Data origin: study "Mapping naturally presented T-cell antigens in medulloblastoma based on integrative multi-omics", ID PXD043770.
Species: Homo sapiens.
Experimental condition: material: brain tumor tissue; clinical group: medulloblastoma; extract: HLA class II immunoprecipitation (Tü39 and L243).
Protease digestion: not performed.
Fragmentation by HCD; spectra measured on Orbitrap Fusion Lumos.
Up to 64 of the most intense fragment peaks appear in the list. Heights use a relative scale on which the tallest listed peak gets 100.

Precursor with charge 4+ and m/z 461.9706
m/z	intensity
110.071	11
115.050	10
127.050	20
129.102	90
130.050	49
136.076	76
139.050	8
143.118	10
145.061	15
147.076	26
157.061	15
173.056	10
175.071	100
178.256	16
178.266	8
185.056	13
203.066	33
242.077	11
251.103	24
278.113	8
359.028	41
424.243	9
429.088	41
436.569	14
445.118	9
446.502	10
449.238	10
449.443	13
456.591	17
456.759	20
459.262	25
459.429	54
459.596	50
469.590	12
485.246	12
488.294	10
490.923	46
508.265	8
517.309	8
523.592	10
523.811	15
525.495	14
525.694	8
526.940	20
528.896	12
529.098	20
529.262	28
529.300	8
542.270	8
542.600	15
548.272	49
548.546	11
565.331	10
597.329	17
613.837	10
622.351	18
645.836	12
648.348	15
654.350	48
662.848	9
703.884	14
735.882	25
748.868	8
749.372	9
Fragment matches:
147.076 → y1
517.309 → y4
648.348 → y5
424.243 → y7^2
488.294 → y8^2
523.811 → y9^2
597.329 → y10^2
654.350 → y11^2
436.569 → y11^3
735.882 → y12^2
490.923 → y12^3
529.262 → y13^3
548.272 → y14^3
203.066 → b2
130.050 → y1-NH3
565.331 → y10-CH4SO^2
622.351 → y11-CH4SO^2
645.836 → y11-NH3^2
703.884 → y12-CH4SO^2
185.056 → b2-H2O
242.077 → b3-H2O
175.071 → a2
127.050 → internal SG-H2O
145.061 → internal SG
173.056 → internal GD
278.113 → internal YN
136.076 → Imm-Y
Assignment: DSGDYNM(+15.99)AKAKMKNKQ, 0.99
Formula: C75H125N23O27S2 | Calculated monoisotopic mass: 1843.8557 Da | Precursor mass error: -1.3 ppm | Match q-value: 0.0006 | Observed mass: 1843.853 Da | Stretches of unproven order: D1-S2, A10-K11, K13-K15